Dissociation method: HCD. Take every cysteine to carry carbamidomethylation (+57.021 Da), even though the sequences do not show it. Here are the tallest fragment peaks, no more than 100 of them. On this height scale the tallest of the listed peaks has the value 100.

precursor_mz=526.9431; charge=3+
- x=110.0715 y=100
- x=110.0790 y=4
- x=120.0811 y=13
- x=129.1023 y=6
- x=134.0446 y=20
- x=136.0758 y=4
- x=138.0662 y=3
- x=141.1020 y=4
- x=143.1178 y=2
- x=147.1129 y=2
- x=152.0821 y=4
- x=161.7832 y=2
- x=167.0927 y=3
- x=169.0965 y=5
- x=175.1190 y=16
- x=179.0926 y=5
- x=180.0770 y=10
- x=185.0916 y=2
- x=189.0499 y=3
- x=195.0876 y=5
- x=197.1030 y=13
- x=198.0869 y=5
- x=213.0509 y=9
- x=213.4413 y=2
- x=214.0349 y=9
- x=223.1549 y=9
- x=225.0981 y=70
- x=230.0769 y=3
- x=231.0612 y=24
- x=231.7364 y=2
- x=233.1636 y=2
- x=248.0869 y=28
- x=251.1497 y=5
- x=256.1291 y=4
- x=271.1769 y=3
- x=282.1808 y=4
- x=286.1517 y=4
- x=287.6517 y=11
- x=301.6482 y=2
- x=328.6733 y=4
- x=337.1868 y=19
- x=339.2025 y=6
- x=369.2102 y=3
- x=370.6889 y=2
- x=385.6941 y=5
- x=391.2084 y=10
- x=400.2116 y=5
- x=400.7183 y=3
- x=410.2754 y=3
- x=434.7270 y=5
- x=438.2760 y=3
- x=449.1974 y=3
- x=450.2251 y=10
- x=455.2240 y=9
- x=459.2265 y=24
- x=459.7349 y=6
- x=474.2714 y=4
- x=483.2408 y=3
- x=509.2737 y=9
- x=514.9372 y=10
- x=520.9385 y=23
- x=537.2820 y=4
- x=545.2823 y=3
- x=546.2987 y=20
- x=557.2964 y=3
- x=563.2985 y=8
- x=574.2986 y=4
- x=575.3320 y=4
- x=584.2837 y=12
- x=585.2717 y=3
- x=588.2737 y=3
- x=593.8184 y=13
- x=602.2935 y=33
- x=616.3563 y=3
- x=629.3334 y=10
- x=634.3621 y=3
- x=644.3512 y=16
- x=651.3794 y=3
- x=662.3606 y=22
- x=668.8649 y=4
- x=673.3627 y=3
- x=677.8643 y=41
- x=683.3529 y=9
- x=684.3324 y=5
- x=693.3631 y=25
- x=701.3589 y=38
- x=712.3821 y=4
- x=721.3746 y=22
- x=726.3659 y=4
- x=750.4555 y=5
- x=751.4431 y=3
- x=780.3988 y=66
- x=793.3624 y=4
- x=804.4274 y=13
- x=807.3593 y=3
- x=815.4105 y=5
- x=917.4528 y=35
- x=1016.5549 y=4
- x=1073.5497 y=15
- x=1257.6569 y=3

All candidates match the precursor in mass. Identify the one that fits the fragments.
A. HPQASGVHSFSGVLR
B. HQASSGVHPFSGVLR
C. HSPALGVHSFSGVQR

C. Looking at matched b and y ions, we get 2 for A, 2 for B and 17 for C.

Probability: 0.99
Assigned peaks: 175.12 y1, 546.30 y5, 693.36 y6, 780.40 y7, 917.45 y8, 459.23 y8^2, 1073.55 y10, 537.28 y10^2, 593.82 y11^2, 1257.66 y12, 629.33 y12^2, 677.86 y13^2, 721.37 y14^2, 225.10 b2, 563.30 b6, 662.36 b7, 400.21 b8^2, 286.15 y2-17, 450.23 y8-18^2, 668.86 y13-18^2, 712.38 y14-18^2, 545.28 b6-18, 644.35 b7-18, 391.21 b8-18^2, 434.73 b9-18^2, 197.10 a2, 634.36 a7, 520.94 precursor-18^3, 141.10 int. PA-28, 169.10 int. PA, 185.09 int. SP, 256.13 int. SPA, 282.18 int. PAL, 339.20 int. PALG, 369.21 int. SPAL, 575.33 int. PALGVH, 110.07 imm. H, 120.08 imm. F